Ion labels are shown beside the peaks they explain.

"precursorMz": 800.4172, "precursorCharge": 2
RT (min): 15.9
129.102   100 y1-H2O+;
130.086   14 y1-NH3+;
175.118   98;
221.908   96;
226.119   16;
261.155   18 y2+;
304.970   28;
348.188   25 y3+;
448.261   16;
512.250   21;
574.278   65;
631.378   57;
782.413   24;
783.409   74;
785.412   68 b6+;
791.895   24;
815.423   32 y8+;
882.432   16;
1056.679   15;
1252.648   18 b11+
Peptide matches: {"KEREELPPSSVSNK": "60%", "something unlisted": "40%"}

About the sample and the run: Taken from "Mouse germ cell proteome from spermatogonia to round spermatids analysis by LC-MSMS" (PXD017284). The sample material stems from Mus musculus. Sample details: material: male germ cells; fraction: fraction 1. Protease: trypsin. Fragmentation was carried out by HCD, with Q Exactive HF as the instrument.